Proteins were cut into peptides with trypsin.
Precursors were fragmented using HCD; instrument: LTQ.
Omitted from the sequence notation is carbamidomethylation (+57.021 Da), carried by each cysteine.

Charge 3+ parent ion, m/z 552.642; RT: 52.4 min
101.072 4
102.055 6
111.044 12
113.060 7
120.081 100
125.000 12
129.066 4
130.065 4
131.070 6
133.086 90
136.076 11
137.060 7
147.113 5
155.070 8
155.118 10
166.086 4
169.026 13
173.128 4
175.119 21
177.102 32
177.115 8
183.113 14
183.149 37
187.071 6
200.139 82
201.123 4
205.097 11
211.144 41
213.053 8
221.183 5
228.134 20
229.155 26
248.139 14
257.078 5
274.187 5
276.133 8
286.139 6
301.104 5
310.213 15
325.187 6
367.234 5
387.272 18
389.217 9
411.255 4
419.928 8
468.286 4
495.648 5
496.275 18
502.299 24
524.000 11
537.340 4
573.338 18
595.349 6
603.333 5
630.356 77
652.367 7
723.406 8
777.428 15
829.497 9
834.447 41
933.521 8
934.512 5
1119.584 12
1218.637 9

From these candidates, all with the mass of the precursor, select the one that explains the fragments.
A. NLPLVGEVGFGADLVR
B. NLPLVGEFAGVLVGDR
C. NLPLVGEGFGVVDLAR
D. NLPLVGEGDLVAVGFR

A
Matched b and y ions per candidate: 16 for A, 8 for B, 9 for C and 8 for D.

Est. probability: 99%
Matched peaks: 120.081 -> immonium F, 200.139 -> a2, 630.356 -> y6, 834.447 -> y8, 211.144 -> int. LP, 183.149 -> int. LP-28, 177.102 -> int. GF-28, 502.299 -> y4, 175.119 -> y1, 228.134 -> b2, 387.272 -> y3, 573.338 -> y5, 496.275 -> int. PLVGE, 310.213 -> int. PLV, 777.428 -> y7, 1119.584 -> y11, 205.097 -> int. GF, 389.217 -> y7^2, 1218.637 -> y12, 276.133 -> int. FGA, 723.406 -> b7, 933.521 -> y9, 187.071 -> int. GE, 595.349 -> int. PLVGEV, 325.187 -> b3, 286.139 -> int. VGE, 102.055 -> immonium E, 367.234 -> int. PLVG, 274.187 -> y2, 101.072 -> int. GA-28, 129.066 -> int. GA, 537.340 -> b5